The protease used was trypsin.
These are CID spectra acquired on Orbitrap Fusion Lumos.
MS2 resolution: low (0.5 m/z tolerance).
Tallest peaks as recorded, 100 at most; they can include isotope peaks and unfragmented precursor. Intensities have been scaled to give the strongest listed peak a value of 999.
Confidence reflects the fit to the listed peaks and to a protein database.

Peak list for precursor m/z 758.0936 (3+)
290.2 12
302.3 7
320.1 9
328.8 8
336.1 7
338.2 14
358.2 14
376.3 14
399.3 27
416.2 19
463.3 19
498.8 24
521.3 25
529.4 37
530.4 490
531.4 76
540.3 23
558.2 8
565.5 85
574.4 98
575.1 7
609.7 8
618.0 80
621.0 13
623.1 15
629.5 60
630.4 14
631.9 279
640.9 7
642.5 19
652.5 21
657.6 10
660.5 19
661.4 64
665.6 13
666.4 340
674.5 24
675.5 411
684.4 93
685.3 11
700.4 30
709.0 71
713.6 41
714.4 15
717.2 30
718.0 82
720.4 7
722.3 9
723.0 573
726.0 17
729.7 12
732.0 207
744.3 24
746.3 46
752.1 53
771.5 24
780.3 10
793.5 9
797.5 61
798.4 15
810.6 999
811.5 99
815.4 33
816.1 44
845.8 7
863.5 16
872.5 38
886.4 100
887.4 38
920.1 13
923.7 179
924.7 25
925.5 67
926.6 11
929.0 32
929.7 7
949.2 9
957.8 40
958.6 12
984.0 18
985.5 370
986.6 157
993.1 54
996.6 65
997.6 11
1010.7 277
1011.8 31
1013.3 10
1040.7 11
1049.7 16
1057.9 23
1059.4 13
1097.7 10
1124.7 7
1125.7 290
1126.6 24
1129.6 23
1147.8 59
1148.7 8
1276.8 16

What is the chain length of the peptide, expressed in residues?
Peptide length = 17 residues.

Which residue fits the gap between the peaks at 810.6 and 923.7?
The two peaks differ by 113.1; this matches leucine or isoleucine (L/I), residue mass 113.1.

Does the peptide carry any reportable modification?
Yes, record a TMT 6/10/11-plex tag on the N-terminus.

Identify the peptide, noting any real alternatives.
[+229.1629]-QYYLQAEHSLPALIQIR
Confidence in the match: 99%

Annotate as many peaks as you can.
529.4 y(4), 713.6 y(6), 810.6 y(7), 923.7 y(8), 1010.7 y(9), 1147.8 y(10), 574.4 y(10)++, 674.5 y(12)++, 530.4 y(14)+++, 521.3 b(2), 684.4 b(3), 797.5 b(4), 925.5 b(5), 996.6 b(6), 1125.7 b(7), 631.9 b(8)++, 675.5 b(9)++, 732.0 b(10)++, 816.1 b(12)++, 872.5 b(13)++, 929.0 b(14)++, 993.1 b(15)++, 565.5 y(10)-H2O++, 723.0 b(10)-H2O++, 771.5 b(11)-H2O++, 666.4 b(3)-H2O or b(9)-H2O++, 685.3 b(3) isotope, 714.4 y(6) isotope, 798.4 b(4) isotope, 811.5 y(7) isotope, 924.7 y(8) isotope, 926.6 b(5) isotope, 997.6 b(6) isotope, 1011.8 y(9) isotope, 1126.6 b(7) isotope, 1148.7 y(10) isotope